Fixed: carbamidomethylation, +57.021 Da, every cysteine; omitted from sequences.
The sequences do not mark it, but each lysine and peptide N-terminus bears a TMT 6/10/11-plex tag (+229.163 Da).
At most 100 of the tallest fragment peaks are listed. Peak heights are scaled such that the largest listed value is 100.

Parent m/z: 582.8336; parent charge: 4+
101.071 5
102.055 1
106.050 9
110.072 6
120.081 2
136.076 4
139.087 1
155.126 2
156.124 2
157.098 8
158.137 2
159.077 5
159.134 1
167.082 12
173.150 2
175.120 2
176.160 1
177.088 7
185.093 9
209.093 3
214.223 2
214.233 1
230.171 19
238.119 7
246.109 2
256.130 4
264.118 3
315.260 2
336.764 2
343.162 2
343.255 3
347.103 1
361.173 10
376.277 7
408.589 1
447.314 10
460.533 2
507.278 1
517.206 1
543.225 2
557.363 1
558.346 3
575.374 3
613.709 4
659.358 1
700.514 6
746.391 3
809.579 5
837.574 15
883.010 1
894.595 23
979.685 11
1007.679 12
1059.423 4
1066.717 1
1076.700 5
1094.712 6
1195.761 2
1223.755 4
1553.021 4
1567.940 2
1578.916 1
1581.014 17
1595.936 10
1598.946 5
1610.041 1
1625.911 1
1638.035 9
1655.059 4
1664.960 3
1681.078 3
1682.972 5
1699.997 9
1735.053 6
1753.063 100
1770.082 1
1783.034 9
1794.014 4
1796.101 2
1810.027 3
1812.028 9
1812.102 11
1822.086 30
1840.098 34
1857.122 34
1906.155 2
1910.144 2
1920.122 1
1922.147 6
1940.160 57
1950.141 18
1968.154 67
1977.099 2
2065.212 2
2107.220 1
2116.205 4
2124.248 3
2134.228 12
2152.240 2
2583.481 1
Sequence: IKHGLSEKGDSQPSAS
Match confidence: confident, 99%
Could also be: none
Elemental formula: C92[13C]12H173N24[15N]3O32
Calculated monoisotopic mass: 2327.3054 Da
Error: -0.0 ppm
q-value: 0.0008
Protein: OCIA domain-containing protein 2 (OCIAD2, Q56VL3)
Taxon: Homo sapiens
Measured neutral mass: 2327.305 Da
Peak labels: 101.071 imm. Q, 102.055 imm. E, 106.050 y1, 110.072 imm. H, 157.098 int(PS-CO), 159.077 y2-H2O, 167.082 int(PS-H2O), 177.088 y2, 185.093 int(PS), 230.171 cleaved tag, 238.119 int(PSA-H2O), 246.109 y3-H2O, 256.130 int(PSA), 264.118 y3, 315.260 a1, 343.162 y4-H2O, 343.255 b1, 361.173 y4, 408.589 b7+++, 659.358 int(EKGD), 700.514 b2, 809.579 a3, 837.574 b3, 894.595 b4, 979.685 a5, 1007.679 b5, 1066.717 a6, 1076.700 b6-H2O, 1094.712 b6, 1195.761 a7, 1223.755 b7, 1553.021 a8, 1581.014 b8, 1610.041 a9, 1638.035 b9, 1735.053 b10-H2O, 1753.063 b10, 1812.102 a11, 1822.086 b11-H2O, 1840.098 b11, 1940.160 a12, 1950.141 b12-H2O, 1968.154 b12, 2065.212 b13, 2124.248 a14, 2134.228 b14-H2O, 2152.240 b14

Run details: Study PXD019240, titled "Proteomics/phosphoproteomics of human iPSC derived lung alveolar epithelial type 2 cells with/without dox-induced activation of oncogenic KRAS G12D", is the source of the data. The sample derives from Homo sapiens. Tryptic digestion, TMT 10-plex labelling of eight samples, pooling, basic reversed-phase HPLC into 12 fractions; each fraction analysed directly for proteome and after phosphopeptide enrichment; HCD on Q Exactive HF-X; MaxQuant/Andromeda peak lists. Conditions of this sample: strain: iPSC line with NKX2-1 GFP and SFTPC tdTomato reporters; material: iPSC-derived alveolar epithelial type 2 cells; genotype: doxycycline-inducible KRAS G12D in AAVS1; extract: whole proteome; tmt mix: doxycycline vs vehicle. Digestion: trypsin. The mass spectrometer used for acquisition was Q Exactive HF-X. Multiply charged fragments may be listed at their singly charged m/z, since the data were charge-deconvoluted.